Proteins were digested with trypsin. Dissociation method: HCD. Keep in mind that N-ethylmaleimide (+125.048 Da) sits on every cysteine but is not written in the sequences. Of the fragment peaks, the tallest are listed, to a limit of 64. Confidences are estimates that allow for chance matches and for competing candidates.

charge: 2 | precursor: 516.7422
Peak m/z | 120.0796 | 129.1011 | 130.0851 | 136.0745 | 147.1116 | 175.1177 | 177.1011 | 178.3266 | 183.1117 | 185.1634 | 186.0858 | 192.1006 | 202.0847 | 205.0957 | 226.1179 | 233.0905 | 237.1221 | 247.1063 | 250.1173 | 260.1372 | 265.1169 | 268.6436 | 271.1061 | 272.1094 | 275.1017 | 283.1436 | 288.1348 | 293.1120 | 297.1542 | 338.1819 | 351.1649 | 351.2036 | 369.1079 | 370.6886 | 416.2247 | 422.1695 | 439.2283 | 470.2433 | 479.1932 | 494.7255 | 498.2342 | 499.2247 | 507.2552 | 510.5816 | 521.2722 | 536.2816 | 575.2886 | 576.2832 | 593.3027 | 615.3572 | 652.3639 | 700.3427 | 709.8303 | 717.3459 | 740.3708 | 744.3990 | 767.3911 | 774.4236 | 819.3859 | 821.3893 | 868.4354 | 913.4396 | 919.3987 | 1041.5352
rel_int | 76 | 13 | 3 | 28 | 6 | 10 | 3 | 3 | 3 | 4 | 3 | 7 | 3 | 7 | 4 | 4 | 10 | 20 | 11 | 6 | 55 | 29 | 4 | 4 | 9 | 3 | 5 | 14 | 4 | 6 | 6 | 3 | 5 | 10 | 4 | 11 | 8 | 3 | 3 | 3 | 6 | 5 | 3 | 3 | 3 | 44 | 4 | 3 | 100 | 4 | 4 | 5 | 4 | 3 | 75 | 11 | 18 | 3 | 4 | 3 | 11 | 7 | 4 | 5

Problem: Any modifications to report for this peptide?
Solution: No reportable modification.

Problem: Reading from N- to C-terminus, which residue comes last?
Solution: Arginine (R).

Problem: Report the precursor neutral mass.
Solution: By the relation M = (m/z − 1.00728) × 2, M is 1031.470 Da.

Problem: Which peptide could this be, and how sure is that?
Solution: EYFGPTYR [99%]

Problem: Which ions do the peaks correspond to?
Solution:
* 175.1177 = y1
* 338.1819 = y2
* 439.2283 = y3
* 536.2816 = y4
* 268.6436 = y4²⁺
* 593.3027 = y5
* 297.1542 = y5²⁺
* 740.3708 = y6
* 370.6886 = y6²⁺
* 293.1120 = b2
* 575.2886 = y5-H2O
* 275.1017 = b2-H2O
* 422.1695 = b3-H2O
* 479.1932 = b4-H2O
* 265.1169 = a2
* 177.1011 = int(FG-CO)
* 205.0957 = int(FG)
* 120.0796 = imm. F
* 136.0745 = imm. Y

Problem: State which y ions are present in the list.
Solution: y1, y2, y3, y4, y5 and y6.

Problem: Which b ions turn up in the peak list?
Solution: b2.

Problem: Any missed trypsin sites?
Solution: No missed cleavages.

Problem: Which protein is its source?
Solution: histone deacetylase (Rt10032_c18g5961, A0A511KQZ6, Rhodotorula toruloides), residues 352 to 359; number of other genes with the same peptide: 3.